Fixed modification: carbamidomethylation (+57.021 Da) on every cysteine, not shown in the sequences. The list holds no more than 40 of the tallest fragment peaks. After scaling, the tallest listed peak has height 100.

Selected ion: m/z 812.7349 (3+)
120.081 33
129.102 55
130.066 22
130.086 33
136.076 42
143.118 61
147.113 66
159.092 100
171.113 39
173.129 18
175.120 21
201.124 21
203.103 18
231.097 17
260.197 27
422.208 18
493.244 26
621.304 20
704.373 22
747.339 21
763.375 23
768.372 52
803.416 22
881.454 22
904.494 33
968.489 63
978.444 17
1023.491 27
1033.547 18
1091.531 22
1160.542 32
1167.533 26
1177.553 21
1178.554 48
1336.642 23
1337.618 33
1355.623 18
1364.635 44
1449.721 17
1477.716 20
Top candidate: AVTGYRDPYSGSTISLFQAM(ox)QK (99%)
Monoisotopic mass: 2435.1791 Da | Explained intensity: 58% | Organism: Homo sapiens | Neutral mass: 2435.183 Da | Residues whose order the peaks leave open: A1-V2, T3-D7, P8-Y9, S10-T13, M20-Q21
Annotation: F immonium 120.081 | y1-H2O 129.102 | y1-NH3 130.086 | Y immonium 136.076 | a2 143.118 | y1 147.113 | b2 171.113 | internal VT-CO 173.129 | internal VT 201.124 | y3 422.208 | y4 493.244 | y5 621.304 | y6-CH4SO 704.373 | b7 763.375 | y6 768.372 | y7 881.454 | y8-CH4SO 904.494 | y8 968.489 | b9 1023.491 | b13-H2O 1337.618 | b13 1355.623

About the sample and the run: Material from Homo sapiens was analysed. Cells grown 72 h, crosslinked with DTBP, lysed in RIPA, cell bodies washed off, adhesion complexes scraped, acetone-precipitated, in-gel trypsin digested; nanoLC-MS/MS (UltiMate 3000, Q Exactive HF, 60 min gradient), Mascot/Scaffold spectral counting. The sample: material: integrin adhesion complexes from keratinocytes; time: 72 h culture; extract: DTBP-crosslinked integrin adhesion complex isolation, in-gel trypsin digestion. Proteolysis: trypsin. Mass spectrometer used: Q Exactive HF.